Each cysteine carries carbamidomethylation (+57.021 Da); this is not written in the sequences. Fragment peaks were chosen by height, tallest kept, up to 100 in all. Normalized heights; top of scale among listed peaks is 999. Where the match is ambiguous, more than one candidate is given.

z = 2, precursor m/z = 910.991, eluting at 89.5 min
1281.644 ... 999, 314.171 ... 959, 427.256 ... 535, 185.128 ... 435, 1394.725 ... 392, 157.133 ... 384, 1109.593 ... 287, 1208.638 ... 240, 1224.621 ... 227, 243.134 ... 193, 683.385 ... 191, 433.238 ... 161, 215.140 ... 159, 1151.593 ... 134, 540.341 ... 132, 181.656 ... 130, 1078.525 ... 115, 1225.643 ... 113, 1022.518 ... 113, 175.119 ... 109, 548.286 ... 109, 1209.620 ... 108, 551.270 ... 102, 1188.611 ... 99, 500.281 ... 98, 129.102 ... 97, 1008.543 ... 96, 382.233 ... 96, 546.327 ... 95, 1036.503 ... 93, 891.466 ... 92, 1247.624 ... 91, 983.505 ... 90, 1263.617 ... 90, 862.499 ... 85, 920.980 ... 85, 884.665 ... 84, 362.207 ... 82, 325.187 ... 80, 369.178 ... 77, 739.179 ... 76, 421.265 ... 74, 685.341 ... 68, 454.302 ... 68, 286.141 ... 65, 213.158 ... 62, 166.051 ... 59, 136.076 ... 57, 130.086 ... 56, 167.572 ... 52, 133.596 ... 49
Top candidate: ALEILGDTVPEHLASAGK (confidence 99%)
PTMs: none | Formula: C80H133N21O27 | Share of listed intensity explained: 68% | Cleavages seen: 11 of 17 | Observed mass: 1819.967 Da | Residues whose order the peaks leave open: A1-L2, V9-E11, S15-K18
Fragment ions: {"y_1-H2O": 129.102, "y_1-NH3": 130.086, "a_2": 157.133, "b_2": 185.128, "internal LE-CO": 215.140, "internal LE": 243.134, "internal LGD": 286.141, "b_3": 314.171, "y_4": 362.207, "b_4": 427.256, "y_5": 433.238, "b_5": 540.341, "y_6": 546.327, "internal PEHLA": 548.286, "y_7": 683.385, "y_9-H2O": 891.466, "y_10": 1008.543, "y_11": 1109.593, "y_12": 1224.621, "y_13-H2O": 1263.617, "y_13": 1281.644, "y_14": 1394.725}

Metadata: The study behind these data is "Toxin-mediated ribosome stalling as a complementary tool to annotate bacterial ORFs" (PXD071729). Sample species: Mycobacterium tuberculosis H37Rv. The proteins had been digested by trypsin. The experiment used Orbitrap Eclipse as its mass spectrometer.